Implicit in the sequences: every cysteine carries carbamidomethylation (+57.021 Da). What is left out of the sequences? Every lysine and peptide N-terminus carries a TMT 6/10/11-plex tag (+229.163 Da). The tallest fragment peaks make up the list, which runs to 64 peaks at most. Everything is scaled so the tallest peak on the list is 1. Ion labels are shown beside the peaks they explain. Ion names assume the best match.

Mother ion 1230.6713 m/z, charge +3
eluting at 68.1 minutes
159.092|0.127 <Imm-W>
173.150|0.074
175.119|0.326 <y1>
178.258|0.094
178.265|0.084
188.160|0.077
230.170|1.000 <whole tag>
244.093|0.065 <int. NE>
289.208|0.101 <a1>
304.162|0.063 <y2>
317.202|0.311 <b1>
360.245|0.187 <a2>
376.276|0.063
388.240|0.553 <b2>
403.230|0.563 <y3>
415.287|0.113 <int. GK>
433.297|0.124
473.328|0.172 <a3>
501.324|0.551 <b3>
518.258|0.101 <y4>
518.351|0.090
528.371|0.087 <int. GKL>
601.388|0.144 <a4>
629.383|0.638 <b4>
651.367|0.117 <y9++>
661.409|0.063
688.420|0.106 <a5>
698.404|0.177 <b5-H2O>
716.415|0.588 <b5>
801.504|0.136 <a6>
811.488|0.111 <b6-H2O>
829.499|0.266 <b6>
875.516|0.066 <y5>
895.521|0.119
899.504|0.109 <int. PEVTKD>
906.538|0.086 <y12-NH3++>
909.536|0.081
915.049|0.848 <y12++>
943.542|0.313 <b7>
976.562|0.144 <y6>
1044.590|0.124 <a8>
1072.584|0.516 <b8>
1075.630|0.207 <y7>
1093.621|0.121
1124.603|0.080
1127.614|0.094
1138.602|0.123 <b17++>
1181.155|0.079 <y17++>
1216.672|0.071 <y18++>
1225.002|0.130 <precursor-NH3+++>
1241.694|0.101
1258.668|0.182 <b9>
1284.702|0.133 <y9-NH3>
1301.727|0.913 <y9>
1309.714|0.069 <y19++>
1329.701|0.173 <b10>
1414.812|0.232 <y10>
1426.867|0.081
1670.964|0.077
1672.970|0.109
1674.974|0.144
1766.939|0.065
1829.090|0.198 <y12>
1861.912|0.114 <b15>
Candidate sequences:
* SALQSINEWASQTTDGKLPEVTKDVER | 0.99
Modified residues: only the fixed ones | Formula: C152[13C]12H268N39[15N]3O53 | Monoisotopic mass: 3688.9881 Da | Precursor mass error: +1.1 ppm | Explained intensity: 87% | Cleavages seen: 20 of 26 | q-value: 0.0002 | Order not fixed by the main ion series: S11-D15, G16-K17, P19-E20

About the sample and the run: Sample organism: Cricetulus griseus. RIPA lysis, DTT/iodoacetamide, SP3 cleanup, on-bead trypsin digestion, TMT10plex labelling, pooling, basic reversed-phase fractionation into 24 fractions; nanoLC C18 90 min gradient, Orbitrap Fusion Lumos, data-dependent top-15 HCD MS2. Recorded for this sample: tmt channels: CHO-K1-IgG cells, CHL-YN-IgG cells, lung tissue (triplicates); fraction: 12. The protease used was trypsin. The instrument in this experiment was Orbitrap Fusion Lumos; ions were fragmented by HCD.